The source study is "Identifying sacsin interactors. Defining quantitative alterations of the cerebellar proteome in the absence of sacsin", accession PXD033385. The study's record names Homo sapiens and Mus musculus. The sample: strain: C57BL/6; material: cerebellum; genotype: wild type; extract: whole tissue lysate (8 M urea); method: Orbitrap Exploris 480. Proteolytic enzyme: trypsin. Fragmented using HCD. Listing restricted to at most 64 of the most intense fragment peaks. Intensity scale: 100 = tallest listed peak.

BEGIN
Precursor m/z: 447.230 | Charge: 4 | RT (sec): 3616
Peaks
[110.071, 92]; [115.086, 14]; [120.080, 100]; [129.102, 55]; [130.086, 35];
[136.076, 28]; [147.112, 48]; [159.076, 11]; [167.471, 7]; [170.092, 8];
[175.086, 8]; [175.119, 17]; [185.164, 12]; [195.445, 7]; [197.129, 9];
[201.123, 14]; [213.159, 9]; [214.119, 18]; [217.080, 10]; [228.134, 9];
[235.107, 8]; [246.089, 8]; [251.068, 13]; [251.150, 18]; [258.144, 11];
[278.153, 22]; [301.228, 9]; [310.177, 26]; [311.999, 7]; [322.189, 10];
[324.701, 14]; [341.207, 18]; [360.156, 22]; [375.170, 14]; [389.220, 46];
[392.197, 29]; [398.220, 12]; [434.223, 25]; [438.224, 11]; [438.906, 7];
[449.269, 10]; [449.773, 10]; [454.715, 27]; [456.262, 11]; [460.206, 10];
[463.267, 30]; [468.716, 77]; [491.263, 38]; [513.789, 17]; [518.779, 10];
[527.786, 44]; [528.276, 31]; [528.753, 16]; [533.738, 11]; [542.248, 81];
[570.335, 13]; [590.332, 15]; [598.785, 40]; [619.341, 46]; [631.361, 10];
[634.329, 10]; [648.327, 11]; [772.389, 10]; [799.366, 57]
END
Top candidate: (carb)-FREWHHFLVVNMK
Match probability: 0.85
Chemical formula: C84H120N24O18S
Protein: Phosphatidylethanolamine-binding protein 1 (Pebp1, P70296)
Protein's organism: Mus musculus
Neutral mass: 1784.891 Da
Annotation: 110.071 immonium H, 120.080 immonium F, 129.102 y1-H2O, 130.086 y1-NH3, 147.112 y1, 185.164 int. LV-CO, 213.159 int. LV, 214.119 int. VN, 246.089 int. NM, 278.153 y2, 375.170 y3-NH3, 392.197 y3, 398.220 int. HFL, 460.206 b6-NH3++, 468.716 b6++, 491.263 y4, 533.738 b7-NH3++, 542.248 b7++, 590.332 y5, 598.785 b8++, 648.327 b9++, 799.366 b5